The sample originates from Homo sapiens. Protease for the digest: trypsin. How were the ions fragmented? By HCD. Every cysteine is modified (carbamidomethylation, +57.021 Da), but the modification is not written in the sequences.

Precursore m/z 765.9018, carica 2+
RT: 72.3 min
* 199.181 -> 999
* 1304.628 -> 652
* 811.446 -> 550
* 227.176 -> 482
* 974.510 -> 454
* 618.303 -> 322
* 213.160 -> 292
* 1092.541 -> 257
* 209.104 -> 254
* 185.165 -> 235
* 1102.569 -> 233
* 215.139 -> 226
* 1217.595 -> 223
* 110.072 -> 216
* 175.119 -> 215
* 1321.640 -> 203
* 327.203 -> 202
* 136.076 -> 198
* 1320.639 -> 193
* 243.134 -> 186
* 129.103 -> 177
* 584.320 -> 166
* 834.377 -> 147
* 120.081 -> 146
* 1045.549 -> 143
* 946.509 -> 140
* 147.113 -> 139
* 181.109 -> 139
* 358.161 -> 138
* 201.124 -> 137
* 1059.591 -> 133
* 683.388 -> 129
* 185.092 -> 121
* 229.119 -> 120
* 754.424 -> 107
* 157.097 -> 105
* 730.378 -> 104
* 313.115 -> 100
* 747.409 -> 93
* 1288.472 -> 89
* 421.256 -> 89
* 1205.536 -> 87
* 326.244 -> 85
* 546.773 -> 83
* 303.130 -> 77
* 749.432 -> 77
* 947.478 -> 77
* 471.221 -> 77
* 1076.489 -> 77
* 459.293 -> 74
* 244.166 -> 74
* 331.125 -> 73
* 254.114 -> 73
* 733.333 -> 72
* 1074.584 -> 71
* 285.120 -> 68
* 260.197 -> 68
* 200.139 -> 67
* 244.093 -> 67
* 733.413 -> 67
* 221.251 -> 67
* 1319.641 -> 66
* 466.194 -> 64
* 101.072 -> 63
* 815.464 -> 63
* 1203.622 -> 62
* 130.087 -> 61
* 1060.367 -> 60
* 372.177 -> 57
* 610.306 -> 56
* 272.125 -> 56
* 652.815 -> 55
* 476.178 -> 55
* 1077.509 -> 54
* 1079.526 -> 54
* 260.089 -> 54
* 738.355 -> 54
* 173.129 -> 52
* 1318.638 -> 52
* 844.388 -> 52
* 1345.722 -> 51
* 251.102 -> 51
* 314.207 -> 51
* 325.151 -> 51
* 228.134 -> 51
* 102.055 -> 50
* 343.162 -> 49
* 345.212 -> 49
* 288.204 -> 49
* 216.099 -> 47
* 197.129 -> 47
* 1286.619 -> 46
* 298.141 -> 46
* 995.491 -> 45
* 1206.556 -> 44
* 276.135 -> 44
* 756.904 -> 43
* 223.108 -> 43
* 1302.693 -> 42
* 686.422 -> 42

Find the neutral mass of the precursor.
Result 1529.789 Da; calc: (m/z − 1.00728) × 2.

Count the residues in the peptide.
Its length is 14 residues.

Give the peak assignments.
mz,ion
175.119,y1
421.256,y3
584.320,y4
683.388,y5
754.424,y6
811.446,y7
974.510,y8
1045.549,y9
1102.569,y10
1217.595,y11
1304.628,y12
652.815,y12++
227.176,b2
314.207,b3
947.478,b10
1286.619,y12-H2O
1092.541,b11-H2O
199.181,a2
756.904,prec-H2O++
173.129,internal IS-CO
201.124,internal IS
228.134,internal GAV
244.093,internal N[+0.9840]GA
260.089,internal SN[+0.9840]G
331.125,internal SN[+0.9840]GA
120.081,imm F
136.076,imm Y

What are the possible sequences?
{"LISN[+0.9840]GAYGAVYFVR": "99%"}

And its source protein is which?
Microtubule-associated serine/threonine-protein kinase 4 (MAST4, O15021), residues 575 to 588.

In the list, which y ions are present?
y1, y3, y4, y5, y6, y7, y8, y9, y10, y11 and y12.

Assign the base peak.
Peak m/z 199.181 -> a2: the first 2 residues (LI), charge 1+, minus CO.

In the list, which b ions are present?
b2, b3 and b10.